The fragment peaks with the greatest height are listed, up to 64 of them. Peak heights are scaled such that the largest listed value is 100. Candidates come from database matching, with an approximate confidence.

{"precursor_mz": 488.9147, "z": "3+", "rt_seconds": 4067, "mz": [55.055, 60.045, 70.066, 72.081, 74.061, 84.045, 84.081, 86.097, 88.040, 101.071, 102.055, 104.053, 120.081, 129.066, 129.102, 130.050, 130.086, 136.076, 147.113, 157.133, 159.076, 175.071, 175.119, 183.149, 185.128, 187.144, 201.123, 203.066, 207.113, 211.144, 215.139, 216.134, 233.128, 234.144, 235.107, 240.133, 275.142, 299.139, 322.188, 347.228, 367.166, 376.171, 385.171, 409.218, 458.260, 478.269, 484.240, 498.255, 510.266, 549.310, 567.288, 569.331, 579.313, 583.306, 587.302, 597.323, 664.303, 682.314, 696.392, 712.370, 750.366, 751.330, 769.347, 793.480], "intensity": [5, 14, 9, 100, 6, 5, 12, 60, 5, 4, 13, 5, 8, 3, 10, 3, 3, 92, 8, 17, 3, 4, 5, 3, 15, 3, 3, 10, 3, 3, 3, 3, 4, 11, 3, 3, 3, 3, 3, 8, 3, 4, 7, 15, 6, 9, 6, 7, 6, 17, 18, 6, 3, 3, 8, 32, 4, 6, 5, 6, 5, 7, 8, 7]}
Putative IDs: {"LPTGEVVSDGTSFR": "99%"}
Elemental formula: C63H101N17O23
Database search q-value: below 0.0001
Protein: NAD-specific glutamate dehydrogenase (CNAG_00879, J9VU39)
Residues: 805-818
Stretches of unproven order: L1-P2, T3-E5
Peak annotations: Imm-V at 72.081; Imm-L/I at 86.097; b6 at 597.323; y5 at 567.288; y3 at 409.218; Imm-S at 60.045; Imm-E at 102.055; internal SD at 203.066; Imm-P at 70.066; Imm-F at 120.081; y7 at 769.347; b5 at 498.255; y7-18 at 751.330; internal PTGE at 385.171; a6 at 569.331; y9^2+ at 484.240; y4 at 510.266; Imm-T at 74.061; y6 at 682.314; Imm-D at 88.040; b7 at 696.392; Imm-E-18 at 84.045; y1 at 175.119; y6-18 at 664.303; y7-18^2+ at 376.171; internal SD-28 at 175.071; internal SF at 235.107; a2 at 183.149; y5-18^2+ at 275.142; y2 at 322.188; internal PTGEVV at 583.306; internal TG at 159.076; b2 at 211.144; internal SF-28 at 207.113; b6-18 at 579.313

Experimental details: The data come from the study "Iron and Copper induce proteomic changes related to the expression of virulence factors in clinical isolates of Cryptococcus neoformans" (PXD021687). The sample was sourced from Cryptococcus neoformans VNI. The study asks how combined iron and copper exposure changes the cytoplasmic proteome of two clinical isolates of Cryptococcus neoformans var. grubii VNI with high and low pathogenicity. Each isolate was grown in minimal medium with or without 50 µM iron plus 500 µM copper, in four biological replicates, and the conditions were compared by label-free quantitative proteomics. Conditions of this sample: strain: clinical isolate 2807 (VNI); material: cytoplasmic protein extract of yeast cells; medium: minimal medium. The proteins underwent trypsin digestion. What were the spectra measured on? Q Exactive HF.